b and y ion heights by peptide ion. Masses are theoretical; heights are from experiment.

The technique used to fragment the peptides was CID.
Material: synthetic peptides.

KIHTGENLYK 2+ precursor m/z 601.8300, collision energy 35
242.186	7	b2
269.161	1	b5 2+
310.176	9	y2
333.676	1	y5 2+
333.682	1	b6 2+
362.187	5	y6 2+
379.245	13	b3
390.704	2	b7 2+
423.260	2	y3
447.246	7	b8 2+
480.293	27	b4
481.241	100	y8 2+
528.777	43	b9 2+
537.303	13	y4
537.314	13	b5
537.783	60	y9 2+
666.346	8	y5
666.357	8	b6
723.367	25	y6
780.400	3	b7
824.415	56	y7
893.484	18	b8
961.474	65	y8
1056.547	34	b9
1074.558	22	y9

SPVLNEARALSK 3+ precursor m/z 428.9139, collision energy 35
147.113	1	y1
185.092	10	b2
209.637	1	y4 2+
234.145	1	y2
284.160	6	b3
287.687	1	y5 2+
323.206	23	y6 2+
347.229	1	y3
387.727	2	y7 2+
397.245	3	b4
418.266	1	y4
444.749	18	y8 2+
469.756	1	b9 2+
501.291	38	y9 2+
511.287	1	b5
526.298	1	b10 2+
550.825	100	y10 2+
569.814	2	b11 2+
574.367	1	y5
599.351	11	y11 2+
640.330	4	b6
645.404	1	y6
711.367	1	b7
774.447	1	y7
867.468	1	b8
888.490	1	y8
938.505	1	b9
1001.574	1	y9

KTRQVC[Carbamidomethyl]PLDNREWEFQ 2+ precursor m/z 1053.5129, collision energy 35
386.251	2	b3
423.187	1	y3
492.276	1	b8 2+
514.310	1	b4
549.790	1	b9 2+
562.244	1	y8 2+
609.267	1	y4
613.378	2	b5
684.862	4	b11 2+
738.309	1	y5
747.328	1	y11 2+
749.383	6	b12 2+
773.409	1	b6
842.423	3	b13 2+
860.891	1	y13 2+
870.461	2	b7
894.410	5	y6
906.944	20	b14 2+
938.942	4	y14 2+
980.478	32	b15 2+
983.545	6	b8
989.465	26	y15 2+
1008.453	100	y7
1098.572	97	b9
1123.480	3	y8
1212.615	3	b10
1236.564	1	y9
1333.617	6	y10
1368.716	1	b11
1493.648	3	y11
1497.759	1	b12
1592.716	1	y12
1683.838	1	b13
1720.775	1	y13

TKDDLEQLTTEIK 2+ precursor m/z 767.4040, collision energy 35
230.150	8	b2
260.197	17	y2
345.177	10	b3
389.239	5	y3
416.742	1	y7 2+
460.204	16	b4
472.240	4	b8 2+
481.264	1	y8 2+
490.287	21	y4
573.288	21	b5
591.335	41	y5
595.319	3	y10 2+
637.809	5	b11 2+
652.833	1	y11 2+
694.351	3	b12 2+
702.330	30	b6
704.419	33	y6
716.880	19	y12 2+
830.389	13	b7
832.477	45	y7
943.473	32	b8
961.520	68	y8
1044.521	18	b9
1074.604	36	y9
1145.568	8	b10
1189.631	34	y10
1274.611	36	b11
1304.658	100	y11
1387.695	22	b12
1432.753	1	y12

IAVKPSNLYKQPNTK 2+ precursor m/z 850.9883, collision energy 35
248.160	1	y2
284.197	2	b3
362.203	3	y3
412.255	2	b8 2+
412.292	2	b4
439.740	1	y7 2+
459.256	26	y4
493.787	1	b9 2+
496.282	2	y8 2+
509.345	3	b5
587.315	5	y5
596.377	3	b6
621.864	1	b11 2+
645.346	9	y11 2+
670.390	3	b12 2+
709.394	21	y12 2+
710.420	6	b7
715.410	8	y6
727.412	4	b13 2+
758.928	16	y13 2+
777.936	10	b14 2+
794.446	7	y14 2+
823.504	11	b8
878.473	12	y7
986.567	7	b9
991.557	3	y8
1105.600	3	y9
1114.662	10	b10
1192.632	6	y10
1242.720	16	b11
1289.685	100	y11
1339.773	2	b12
1417.780	2	y12
1453.816	1	b13
1554.864	3	b14

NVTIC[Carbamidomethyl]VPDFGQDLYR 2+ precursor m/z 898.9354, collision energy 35
315.166	1	b3
338.182	1	y2
428.250	2	b4
451.266	2	y3
507.238	1	y8 2+
555.764	1	y9 2+
566.293	2	y4
588.281	4	b5
685.314	4	y11 2+
687.349	19	b6
694.352	1	y5
741.856	3	y12 2+
751.373	9	y6
784.402	2	b7
792.380	18	y13 2+
841.914	1	y14 2+
899.429	1	b8
1013.469	2	y8
1046.498	3	b9
1103.519	1	b10
1110.521	100	y9
1209.590	14	y10
1231.578	1	b11
1346.604	1	b12
1369.620	27	y11
1459.689	2	b13
1482.705	4	y12
1583.752	3	y13
1622.752	1	b14

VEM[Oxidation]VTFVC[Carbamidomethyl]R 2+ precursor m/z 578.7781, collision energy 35
175.119	4	y1
229.118	14	b2
291.147	1	y4 2+
335.150	34	y2
376.154	35	b3
434.218	43	y3
464.723	75	y7 2+
475.222	29	b4
529.244	17	y8 2+
581.286	1	y4
682.334	100	y5
723.338	15	b6
781.403	55	y6
822.407	18	b7
928.438	54	y7
982.437	7	b8
1057.480	1	y8

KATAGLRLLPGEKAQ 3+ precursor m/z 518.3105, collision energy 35
147.076	1	y1
151.097	1	b3 2+
200.139	2	b2
215.126	1	b5 2+
218.114	5	y2
238.129	1	y4 2+
301.187	1	b3
315.166	10	y6 2+
346.208	2	y3
349.719	2	b7 2+
372.224	5	b4
406.261	2	b8 2+
428.250	1	y8 2+
429.246	2	b5
462.803	19	b9 2+
475.251	5	y4
511.329	1	b10 2+
532.273	3	y5
539.840	1	b11 2+
542.330	1	b6
562.843	3	y10 2+
591.354	14	y11 2+
604.362	19	b12 2+
626.872	14	y12 2+
629.325	32	y6
668.409	26	b13 2+
677.396	35	y13 2+
698.431	1	b7
703.928	34	b14 2+
712.915	100	y14 2+
742.409	1	y7
811.515	1	b8
855.493	1	y8
924.599	6	b9
1011.595	1	y9
1021.652	1	b10
1078.673	1	b11
1124.679	1	y10
1181.700	1	y11
1207.716	2	b12

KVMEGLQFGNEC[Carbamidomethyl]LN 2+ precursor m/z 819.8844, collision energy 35
228.171	1	b2
246.145	4	y2
359.211	9	b3
406.175	9	y3
467.247	1	b8 2+
488.254	13	b4
535.218	4	y4
545.275	5	b5
552.779	1	b10 2+
617.300	9	b11 2+
649.261	5	y5
658.359	66	b6
697.316	31	b12 2+
706.282	36	y6
753.858	60	b13 2+
786.418	100	b7
853.351	66	y7
933.486	78	b8
981.409	42	y8
990.508	14	b9
1094.494	3	y9
1104.551	20	b10
1151.515	15	y10
1233.593	33	b11
1280.558	17	y11
1393.624	16	b12
1411.598	10	y12
1506.708	2	b13
1510.667	1	y13

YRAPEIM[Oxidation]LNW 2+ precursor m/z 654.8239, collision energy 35
205.097	16	y1
309.156	1	b5 2+
319.140	35	y2
320.172	35	b2
391.209	21	b3
432.224	21	y3
439.215	16	b7 2+
488.262	8	b4
495.758	18	b8 2+
552.779	100	b9 2+
573.292	3	y9 2+
579.260	37	y4
617.304	30	b5
692.344	12	y5
730.388	74	b6
821.386	1	y6
877.424	73	b7
918.439	21	y7
989.476	32	y8
990.508	94	b8
1104.551	68	b9
1145.577	1	y9

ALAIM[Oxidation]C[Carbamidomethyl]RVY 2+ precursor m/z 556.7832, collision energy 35
182.081	11	y1
185.128	13	b2
256.166	18	b3
281.150	5	y2
299.144	1	y4 2+
369.250	8	b4
372.662	5	y5 2+
416.712	12	b7 2+
429.204	12	y6 2+
437.251	6	y3
464.723	54	y7 2+
466.246	100	b8 2+
516.285	12	b5
521.265	10	y8 2+
597.281	20	y4
676.316	6	b6
744.317	46	y5
832.417	12	b7
857.401	20	y6
928.438	31	y7
931.485	22	b8

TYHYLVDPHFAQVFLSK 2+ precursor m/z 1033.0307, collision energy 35
347.229	1	y3
402.177	8	b3
470.269	1	y8 2+
494.297	4	y4
495.240	1	b8 2+
563.769	1	b9 2+
565.241	9	b4
587.324	1	y10 2+
593.366	3	y5
637.304	1	b10 2+
678.325	16	b5
694.372	1	y12 2+
721.424	2	y6
736.852	1	b12 2+
777.393	23	b6
792.461	5	y7
832.446	2	y14 2+
859.920	3	b14 2+
892.420	70	b7
900.975	26	y15 2+
939.530	4	y8
959.978	7	b16 2+
982.507	1	y16 2+
989.473	2	b8
1076.589	3	y9
1126.532	2	b9
1173.641	100	y10
1273.600	3	b10
1288.668	29	y11
1344.637	2	b11
1387.737	14	y12
1472.696	2	b12
1500.821	11	y13
1571.764	4	b13
1663.884	6	y14
1718.833	2	b14
1800.943	1	y15
1831.917	1	b15
1918.949	1	b16

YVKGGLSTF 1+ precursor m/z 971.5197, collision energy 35
354.166	1	y3
391.234	6	b3
448.255	8	b4
467.250	1	y4
505.277	6	b5
524.271	2	y5
581.293	6	y6
618.361	53	b6
705.393	32	b7
709.388	100	y7
806.441	47	b8
808.456	5	y8